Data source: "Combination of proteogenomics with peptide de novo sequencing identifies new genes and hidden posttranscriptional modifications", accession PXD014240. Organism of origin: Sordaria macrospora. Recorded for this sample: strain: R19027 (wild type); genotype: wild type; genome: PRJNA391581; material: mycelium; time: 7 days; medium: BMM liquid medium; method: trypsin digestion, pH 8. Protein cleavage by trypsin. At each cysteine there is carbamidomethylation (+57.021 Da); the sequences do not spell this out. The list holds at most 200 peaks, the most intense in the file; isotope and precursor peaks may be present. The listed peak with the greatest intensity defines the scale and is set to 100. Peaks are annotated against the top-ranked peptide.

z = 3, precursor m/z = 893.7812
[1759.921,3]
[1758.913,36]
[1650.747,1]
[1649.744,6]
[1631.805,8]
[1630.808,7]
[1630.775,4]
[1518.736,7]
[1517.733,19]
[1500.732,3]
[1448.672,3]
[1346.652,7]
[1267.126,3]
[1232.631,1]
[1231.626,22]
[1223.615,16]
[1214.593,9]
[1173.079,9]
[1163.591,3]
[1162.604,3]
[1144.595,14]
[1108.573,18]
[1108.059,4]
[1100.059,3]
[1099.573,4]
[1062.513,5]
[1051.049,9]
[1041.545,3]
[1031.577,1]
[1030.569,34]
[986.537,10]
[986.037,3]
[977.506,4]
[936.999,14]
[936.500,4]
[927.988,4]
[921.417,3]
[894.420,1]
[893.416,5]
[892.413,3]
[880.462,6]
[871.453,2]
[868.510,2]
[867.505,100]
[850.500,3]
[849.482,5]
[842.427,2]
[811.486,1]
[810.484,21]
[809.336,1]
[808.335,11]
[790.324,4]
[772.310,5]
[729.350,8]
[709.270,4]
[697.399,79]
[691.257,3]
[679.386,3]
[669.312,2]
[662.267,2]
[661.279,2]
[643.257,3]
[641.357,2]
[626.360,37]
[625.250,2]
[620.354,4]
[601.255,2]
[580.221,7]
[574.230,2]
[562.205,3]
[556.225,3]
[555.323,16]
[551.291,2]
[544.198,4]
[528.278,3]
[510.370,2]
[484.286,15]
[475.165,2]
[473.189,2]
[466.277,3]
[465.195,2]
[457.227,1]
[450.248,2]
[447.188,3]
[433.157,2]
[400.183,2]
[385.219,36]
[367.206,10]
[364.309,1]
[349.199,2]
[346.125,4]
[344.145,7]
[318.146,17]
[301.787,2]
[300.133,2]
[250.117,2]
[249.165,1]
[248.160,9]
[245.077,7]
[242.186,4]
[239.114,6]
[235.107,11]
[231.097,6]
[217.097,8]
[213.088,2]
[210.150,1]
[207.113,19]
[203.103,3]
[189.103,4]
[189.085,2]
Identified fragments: [(248.160, "y2 +TK"), (385.219, "y3 +H"), (484.286, "y4 +V"), (555.323, "y5 +A"), (626.360, "y6 +A"), (697.399, "y7 +A"), (349.199, "y7^2"), (810.484, "y8 +L"), (867.505, "y9 +G"), (1030.569, "y10 +Y"), (1144.595, "y11 +N"), (1231.626, "y12 +S"), (1346.652, "y13 +D"), (1517.733, "y15 +GN"), (1630.808, "y16 +L"), (1758.913, "y17 +K"), (936.500, "y18^2 +I"), (986.037, "y19^2 +V"), (1108.059, "y21^2 +DE"), (235.107, "b2 +FS"), (465.195, "b4 +TE"), (580.221, "b5 +D"), (709.270, "b6 +E"), (808.335, "b7 +V"), (921.417, "b8 +I"), (1162.604, "b10 +KL"), (1448.672, "b13 +GND"), (1649.744, "b15 +SN"), (1267.126, "b24^2"), (367.206, "y3-H2O"), (466.277, "y4-H2O"), (679.386, "y7-H2O"), (849.482, "y9-H2O"), (1214.593, "y12-NH3"), (871.453, "y17-NH3^2"), (927.988, "y18-NH3^2"), (977.506, "y19-NH3^2"), (1041.545, "y20-H2O^2"), (1099.573, "y21-NH3^2"), (1163.591, "y22-H2O^2"), (217.097, "b2-H2O"), (318.146, "b3-H2O"), (447.188, "b4-H2O"), (562.205, "b5-H2O"), (691.257, "b6-H2O"), (790.324, "b7-H2O"), (207.113, "a2"), (189.085, "int(ST)"), (203.103, "int(TE-CO)"), (213.088, "int(TE-H2O)"), (231.097, "int(TE)"), (239.114, "int(HT)"), (242.186, "int(IK)"), (245.077, "int(ED)"), (344.145, "int(DEV)"), (346.125, "int(TED)"), (400.183, "int(LGND)"), (433.157, "int(STED)"), (457.227, "int(DEVI)"), (473.189, "int(EDEV)"), (475.165, "int(TEDE)"), (249.165, "y2 13C"), (809.336, "b7 13C"), (811.486, "y8 13C"), (868.510, "y9 13C"), (1031.577, "y10 13C"), (1232.631, "y12 13C"), (1518.736, "y15 13C"), (1631.805, "y16 13C"), (1650.747, "b15 13C"), (1759.921, "y17 13C")]
Likeliest peptide: FSTEDEVIKLGNDSNYGLAAAVHTK
Confidence: 99%
Monoisotopic mass: 2678.3188 Da
Backbone bonds with an ion: 21 of 24
Source protein: Aldehyde dehydrogenase (SMACR_08869, A0A8S8ZEQ2)